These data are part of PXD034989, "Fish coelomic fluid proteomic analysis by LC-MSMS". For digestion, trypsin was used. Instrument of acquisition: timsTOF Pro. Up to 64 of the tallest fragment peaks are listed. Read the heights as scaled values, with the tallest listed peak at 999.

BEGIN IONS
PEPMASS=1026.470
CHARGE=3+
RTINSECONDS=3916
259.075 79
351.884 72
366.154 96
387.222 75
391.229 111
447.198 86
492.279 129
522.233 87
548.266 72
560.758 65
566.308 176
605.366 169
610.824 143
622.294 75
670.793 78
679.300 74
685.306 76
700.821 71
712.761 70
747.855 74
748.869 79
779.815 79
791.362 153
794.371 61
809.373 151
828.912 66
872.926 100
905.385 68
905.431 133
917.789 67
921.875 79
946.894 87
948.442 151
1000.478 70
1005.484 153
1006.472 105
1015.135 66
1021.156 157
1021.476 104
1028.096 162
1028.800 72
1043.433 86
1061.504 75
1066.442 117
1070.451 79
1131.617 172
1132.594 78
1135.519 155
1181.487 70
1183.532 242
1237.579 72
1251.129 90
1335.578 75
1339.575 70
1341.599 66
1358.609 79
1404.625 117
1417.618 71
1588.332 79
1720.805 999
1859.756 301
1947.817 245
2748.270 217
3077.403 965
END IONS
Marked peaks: y3 = 391.229, y4 = 492.279, y5 = 605.366, y10 = 1131.617, y10 2+ = 566.308, y13 2+ = 747.855, y15 = 1720.805, y19 2+ = 1061.504, b7 = 809.373, b9 = 1070.451, b10 = 1183.532, b12 2+ = 679.300, b16 = 1859.756, b25 2+ = 1417.618, b7-H2O = 791.362, b12-H2O = 1339.575, b12-NH3 2+ = 670.793, b16-NH3 2+ = 921.875, b24-NH3 2+ = 1335.578, precursor = 3077.403
Likeliest peptide: EQHVDTVM(ox)NISSPEM(ox)ESPSDQVLTFPK (probable, 90%)
Modified residues: oxidation on M8 and oxidation on M15
Calculated monoisotopic mass: 3076.4005 Da
Backbone bonds with an ion: 12 of 26
Residues whose order the peaks leave open: E1-V7, P13-E14, M15-E16, P18-V22, P26-K27